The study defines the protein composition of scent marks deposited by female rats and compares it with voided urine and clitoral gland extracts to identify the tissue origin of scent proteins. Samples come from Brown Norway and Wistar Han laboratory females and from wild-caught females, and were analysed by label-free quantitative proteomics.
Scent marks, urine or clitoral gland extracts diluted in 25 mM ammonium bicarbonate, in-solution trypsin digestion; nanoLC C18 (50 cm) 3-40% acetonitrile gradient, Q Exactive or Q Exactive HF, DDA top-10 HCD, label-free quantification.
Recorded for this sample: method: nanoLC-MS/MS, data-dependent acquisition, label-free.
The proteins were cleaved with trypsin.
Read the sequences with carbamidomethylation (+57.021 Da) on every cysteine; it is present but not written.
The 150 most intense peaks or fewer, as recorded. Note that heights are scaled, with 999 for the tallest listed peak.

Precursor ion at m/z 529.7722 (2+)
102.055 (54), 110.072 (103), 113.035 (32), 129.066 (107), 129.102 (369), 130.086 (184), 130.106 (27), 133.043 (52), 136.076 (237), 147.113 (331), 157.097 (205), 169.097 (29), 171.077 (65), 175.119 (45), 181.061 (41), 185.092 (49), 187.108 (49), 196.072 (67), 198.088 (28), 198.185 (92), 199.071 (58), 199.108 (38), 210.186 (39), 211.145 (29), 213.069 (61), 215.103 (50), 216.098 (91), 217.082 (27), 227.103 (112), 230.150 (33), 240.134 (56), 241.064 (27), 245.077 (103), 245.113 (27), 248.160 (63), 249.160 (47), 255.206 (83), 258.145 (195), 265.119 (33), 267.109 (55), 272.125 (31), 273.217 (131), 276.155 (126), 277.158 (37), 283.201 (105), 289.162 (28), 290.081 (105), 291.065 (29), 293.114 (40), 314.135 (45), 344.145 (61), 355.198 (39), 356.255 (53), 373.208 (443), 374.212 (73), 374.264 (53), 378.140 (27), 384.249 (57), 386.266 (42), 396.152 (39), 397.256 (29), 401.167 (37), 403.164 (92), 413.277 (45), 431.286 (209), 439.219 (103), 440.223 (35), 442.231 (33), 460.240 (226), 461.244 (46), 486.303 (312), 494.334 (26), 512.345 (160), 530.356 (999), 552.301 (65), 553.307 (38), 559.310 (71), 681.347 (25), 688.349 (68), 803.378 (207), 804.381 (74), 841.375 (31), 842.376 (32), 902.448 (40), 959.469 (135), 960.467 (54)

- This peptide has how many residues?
  A total of 10 residues.

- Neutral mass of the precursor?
  (m/z − 1.00728) × 2 = 1057.530 Da.

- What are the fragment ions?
  373.208: y3+ | 129.102: a2+ | 147.113: y1+ | 460.240: y4+ | 803.378: y7+ | 157.097: b2+ | 258.145: y2-H2O+ | 130.086: y1-NH3+ | 959.469: y9+ | 276.155: y2+ | 804.381: y7+ iso1 | 374.212: y3+ iso1 | 559.310: y5+ | 688.349: y6+ | 344.145: int. VDE | 960.467: y9+ iso1 | 102.055: E immonium | 461.244: y4+ iso1 | 314.135: int. SPE | 902.448: y8+ | 355.198: y3-H2O+ | 401.167: int. GVDE | 277.158: y2+ iso1 | 442.231: y4-H2O+ | 272.125: int. GVD | 130.106: a2+ iso1

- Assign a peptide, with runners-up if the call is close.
  VGVDEVSPEK
Chance of being right: 99%

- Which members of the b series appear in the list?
  b2.

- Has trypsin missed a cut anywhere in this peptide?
  Zero missed sites.

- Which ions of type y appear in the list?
  y1, y2, y3, y4, y5, y6, y7, y8 and y9.

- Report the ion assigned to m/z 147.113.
  Peak at m/z 147.113, assigned y1+: the last residue (K), charge 1+.